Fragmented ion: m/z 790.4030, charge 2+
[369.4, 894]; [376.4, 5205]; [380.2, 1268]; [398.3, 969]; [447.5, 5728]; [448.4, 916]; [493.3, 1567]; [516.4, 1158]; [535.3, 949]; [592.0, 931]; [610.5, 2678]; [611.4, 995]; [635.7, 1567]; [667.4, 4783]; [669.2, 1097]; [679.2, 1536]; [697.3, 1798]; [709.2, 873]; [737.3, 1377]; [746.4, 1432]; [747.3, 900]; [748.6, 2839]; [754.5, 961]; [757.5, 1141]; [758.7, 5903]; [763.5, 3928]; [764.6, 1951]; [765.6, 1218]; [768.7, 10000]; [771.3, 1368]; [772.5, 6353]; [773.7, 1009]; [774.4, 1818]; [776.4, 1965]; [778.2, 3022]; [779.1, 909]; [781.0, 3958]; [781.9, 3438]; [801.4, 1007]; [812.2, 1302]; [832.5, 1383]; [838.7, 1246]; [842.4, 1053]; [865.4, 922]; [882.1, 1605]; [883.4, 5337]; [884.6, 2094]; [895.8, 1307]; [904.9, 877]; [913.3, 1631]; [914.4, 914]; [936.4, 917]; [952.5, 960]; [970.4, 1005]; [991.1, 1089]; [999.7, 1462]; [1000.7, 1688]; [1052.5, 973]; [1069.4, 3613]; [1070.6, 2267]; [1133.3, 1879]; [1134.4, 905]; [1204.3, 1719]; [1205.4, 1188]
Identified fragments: 376.4 y1 +K(+229.16); 447.5 y2 +A; 610.5 y3 +Y; 667.4 y4 +G; 768.7 y5 +T; 883.4 y6 +D; 1069.4 y7 +W; 535.3 y7++; 592.0 y8++ +L; 398.3 b3 +FYS; 697.3 b5 +LW; 812.2 b6 +D; 913.3 b7 +T; 970.4 b8 +G; 1133.3 b9 +Y; 1204.3 b10 +A; 865.4 y6-H2O; 1052.5 y7-NH3; 380.2 b3-H2O; 493.3 b4-H2O; 679.2 b5-H2O; 781.0 precursor-H2O++; 448.4 y2 iso1; 611.4 y3 iso1; 884.6 y6 iso1; 914.4 b7 iso1; 1134.4 b9 iso1; 1205.4 b10 iso1
Sequences that fit:
- FYSLWDTGYAK(+229.16) (confidence 99%)
PTMs: a TMT 6/10/11-plex tag on K11 | Elemental formula: C74[13C]4H107N14[15N]O20 | Bonds covered: 8 of 10 | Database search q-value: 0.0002 | Protein's organism: Mus musculus | Order not shown by the fragments: F1-S3

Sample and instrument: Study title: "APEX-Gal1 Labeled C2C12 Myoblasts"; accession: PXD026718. The material is from Mus musculus. The sample: strain: C2C12; material: myoblast cells; treatment: APEX-galectin-1 proximity labeling; extract: streptavidin enrichment of biotinylated proteins. Digestion protease: trypsin. MS2 spectra: CID, acquired on Orbitrap Fusion. The fragment scans are low resolution (about ±0.5 m/z).